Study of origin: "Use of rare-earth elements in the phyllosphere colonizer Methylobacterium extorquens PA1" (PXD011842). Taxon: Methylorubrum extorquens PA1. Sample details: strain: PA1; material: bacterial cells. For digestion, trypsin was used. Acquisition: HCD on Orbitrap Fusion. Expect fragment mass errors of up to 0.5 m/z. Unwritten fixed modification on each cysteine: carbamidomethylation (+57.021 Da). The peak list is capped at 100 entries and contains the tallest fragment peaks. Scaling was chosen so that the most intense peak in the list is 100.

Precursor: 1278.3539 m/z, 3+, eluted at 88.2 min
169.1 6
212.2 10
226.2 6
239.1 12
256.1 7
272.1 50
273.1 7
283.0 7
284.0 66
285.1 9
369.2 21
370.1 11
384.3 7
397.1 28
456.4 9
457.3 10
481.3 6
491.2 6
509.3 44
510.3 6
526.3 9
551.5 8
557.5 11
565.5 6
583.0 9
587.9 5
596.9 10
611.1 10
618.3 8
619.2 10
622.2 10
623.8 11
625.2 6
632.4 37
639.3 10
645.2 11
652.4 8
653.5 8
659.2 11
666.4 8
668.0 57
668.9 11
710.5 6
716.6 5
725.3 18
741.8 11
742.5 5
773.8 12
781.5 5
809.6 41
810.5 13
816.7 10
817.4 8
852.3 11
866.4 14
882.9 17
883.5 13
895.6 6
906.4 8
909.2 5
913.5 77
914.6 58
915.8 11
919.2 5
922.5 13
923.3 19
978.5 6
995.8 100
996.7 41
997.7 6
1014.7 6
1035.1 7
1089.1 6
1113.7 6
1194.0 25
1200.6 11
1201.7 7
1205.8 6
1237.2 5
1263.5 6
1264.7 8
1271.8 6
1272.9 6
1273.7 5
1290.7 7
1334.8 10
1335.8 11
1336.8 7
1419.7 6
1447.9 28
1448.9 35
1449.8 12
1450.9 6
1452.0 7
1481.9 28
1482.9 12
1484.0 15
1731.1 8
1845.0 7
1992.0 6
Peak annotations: 272.1 y2; 456.4 y4; 557.5 y5; 816.7 y7; 913.5 y8; 457.3 y8^2; 1113.7 y10; 1200.6 y11; 1271.8 y12; 1481.9 y14; 741.8 y14^2; 995.8 y20^2; 1194.0 y24^2; 256.1 b2; 481.3 b4; 809.6 b7; 906.4 b8; 596.9 b11^2; 632.4 b12^2; 1334.8 b13; 668.0 b13^2; 1447.9 b14; 1731.1 b17; 866.4 b17^2; 922.5 b18^2; 1035.1 b21^2; 895.6 y8-H2O; 239.1 b2-NH3; 1452.0 b30-H2O^2; 781.5 a7; 810.5 b7 M+1; 914.6 y8 M+1; 1201.7 y11 M+1; 1272.9 y12 M+1; 1335.8 b13 M+1; 1482.9 y14 M+1
Proposed peptide: VRPQNTLPTANAALPADIPGAPADPLASTVPQMTAIPR
Conf.: 99%
PTMs: none | Elemental formula: C168H278N48O52S | Calculated monoisotopic mass: 3832.0305 Da | Intensity explained: 50% | Bonds covered: 20 of 37 | Source protein: L,D-transpeptidase (KEC54_14920, A0A2N9AQX6) | Location: 43-80 | Organism: Methylorubrum extorquens | Order taken from the database: V1-R2, P3-Q4, N5-L7, T9-N11, P15-D17, P19-A21, P22-D24, P25-L26, T29-V30, Q32-M33, A35-I36, P37-R38